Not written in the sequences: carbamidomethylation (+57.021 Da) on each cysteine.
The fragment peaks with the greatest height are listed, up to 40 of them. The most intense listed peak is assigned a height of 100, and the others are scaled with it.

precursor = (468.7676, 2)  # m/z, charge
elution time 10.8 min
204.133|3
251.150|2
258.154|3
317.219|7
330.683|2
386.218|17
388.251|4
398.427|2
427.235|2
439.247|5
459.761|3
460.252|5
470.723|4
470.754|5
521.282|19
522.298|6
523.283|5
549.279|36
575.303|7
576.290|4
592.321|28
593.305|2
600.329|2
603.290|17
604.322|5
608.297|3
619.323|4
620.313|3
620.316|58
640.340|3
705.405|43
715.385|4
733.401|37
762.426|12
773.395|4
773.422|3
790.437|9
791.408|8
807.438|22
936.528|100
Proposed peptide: RTQYALGK (0.99)
Elemental formula: C41H69N13O12
Mass error: +1.9 ppm
Intensity explained: 78%
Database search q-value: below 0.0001
Protein: Nitroreductase domain-containing protein (BruAb2_0725, Q577Q3)
Protein positions: 13-20
Protein's organism: Brucella abortus
Order not fixed by the main ion series: R1-T2, G7-K8
Fragment assignments:
y2+: 204.133
b2+: 258.154
y3+: 317.219
b3+: 386.218
y4+: 388.251
precursor-H2O++: 459.761
precursor-NH3++: 460.252
a4+: 521.282
b4+: 549.279
a5+: 592.321
b5-NH3+: 603.290
b5+: 620.316
a6+: 705.405
b6-H2O+: 715.385
b6+: 733.401
y7-H2O+: 762.426
b7-NH3+: 773.395
precursor+: 936.528

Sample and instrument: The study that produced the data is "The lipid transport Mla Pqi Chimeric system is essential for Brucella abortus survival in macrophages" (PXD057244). The sample originates from Brucella abortus. Conditions of this sample: material: cell lysate; extract: Strep-tag affinity pull-down of MpcA (MagStrep XT beads). The protein sample was treated with trypsin for digestion. Which instrument? timsTOF Pro.